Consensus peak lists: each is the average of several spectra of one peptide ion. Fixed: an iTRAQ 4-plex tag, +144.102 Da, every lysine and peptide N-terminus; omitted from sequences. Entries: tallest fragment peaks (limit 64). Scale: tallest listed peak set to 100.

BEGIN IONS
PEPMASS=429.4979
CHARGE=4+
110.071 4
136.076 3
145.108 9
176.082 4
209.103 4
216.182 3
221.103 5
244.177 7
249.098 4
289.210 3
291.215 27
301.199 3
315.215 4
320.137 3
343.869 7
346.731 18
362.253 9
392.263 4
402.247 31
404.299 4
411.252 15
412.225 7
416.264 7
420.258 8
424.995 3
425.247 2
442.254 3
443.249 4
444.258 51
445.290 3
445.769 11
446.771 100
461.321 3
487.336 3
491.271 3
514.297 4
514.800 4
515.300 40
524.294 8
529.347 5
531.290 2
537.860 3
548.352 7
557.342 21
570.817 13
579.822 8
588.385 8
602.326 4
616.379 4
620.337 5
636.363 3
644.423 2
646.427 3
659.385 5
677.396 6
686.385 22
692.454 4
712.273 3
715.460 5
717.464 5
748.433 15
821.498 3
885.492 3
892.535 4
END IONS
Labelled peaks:
110.071 immonium H
145.108 whole tag
209.103 int HA
216.182 a1
244.177 b1
291.215 y1
315.215 b2
343.869 y6+++
346.731 y3++
402.247 y2-H2O
411.252 y4++
412.225 b6++
416.264 a3
420.258 y2
424.995 prec-H2O++++
425.247 prec-H2O++++ isotope
444.258 b3
446.771 y5++
491.271 y10+++
515.300 y6++
529.347 a4
531.290 int EKE
557.342 b4
570.817 y7-H2O++
579.822 y7++
602.326 int AEKE
636.363 y8++
686.385 b5
692.454 y3
821.498 y4
892.535 y5
Matches:
#1 VAEIEHAEKEK, probability 0.99
Formula: C67[13C]9H127N18[15N]3O23
Bonds covered: 10 of 10
Order not fixed by the main ion series: none

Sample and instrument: organism=Plasmodium falciparum. These are HCD spectra.